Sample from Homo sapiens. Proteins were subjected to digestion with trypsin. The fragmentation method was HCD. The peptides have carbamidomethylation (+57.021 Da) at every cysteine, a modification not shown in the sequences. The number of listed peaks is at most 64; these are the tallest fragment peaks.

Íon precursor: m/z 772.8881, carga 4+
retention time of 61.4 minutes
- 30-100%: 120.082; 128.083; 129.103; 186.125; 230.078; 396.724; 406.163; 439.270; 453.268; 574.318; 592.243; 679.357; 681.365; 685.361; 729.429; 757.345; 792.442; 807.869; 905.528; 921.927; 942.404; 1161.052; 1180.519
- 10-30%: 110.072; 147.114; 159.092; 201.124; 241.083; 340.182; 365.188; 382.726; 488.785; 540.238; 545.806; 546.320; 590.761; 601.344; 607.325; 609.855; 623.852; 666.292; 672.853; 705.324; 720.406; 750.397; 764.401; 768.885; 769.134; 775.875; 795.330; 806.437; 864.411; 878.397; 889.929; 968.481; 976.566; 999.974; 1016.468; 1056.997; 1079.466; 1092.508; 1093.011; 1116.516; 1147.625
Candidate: GKVQEHLLANGVDLTSFVTHFEWDM[Oxidation]AK
Estimated confidence: secure, 99%
PTMs: oxidation on M25; Monoisotopic mass: 3087.5124 Da; Precursor mass error: +3.5 ppm; Backbone bonds with an ion: 17 of 26; Observed mass: 3087.523 Da; Stretches of unproven order: G1-K2, V3-H6, S16-V18, F21-E22, W23-D24, M25-A26
Fragment assignments:
  921.927 y15(2+)
  129.103 y1-H2O
  679.357 b6
  574.318 b11(2+)
  807.869 y13(2+)
  792.442 b7
  396.724 b7(2+)
  681.365 b13(2+)
  120.082 imm. F
  186.125 b2
  1180.519 y9
  942.404 y7
  757.345 y12(2+)
  453.268 b8(2+)
  905.528 b8
  545.806 b10(2+)
  889.929 y15-CH4SO(2+)
  340.182 b6(2+)
  110.072 imm. H
  1079.466 y8
  864.411 y14(2+)
  365.188 y3
  488.785 b9(2+)
  976.566 b9
  1093.011 y19(2+) M+1
  705.324 y11-NH3(2+)
  999.974 y17(2+)
  201.124 y2-NH3
  1056.997 y18(2+)
  672.853 b13-NH3(2+)
  666.292 y5
  623.852 b12(2+)
  540.238 y8(2+)
  1116.516 y9-CH4SO
  775.875 y13-CH4SO(2+)
  968.481 y25(3+)
  590.761 y9(2+)
  1092.508 y19(2+)
  1147.625 b11
  147.114 y1
  159.092 imm. W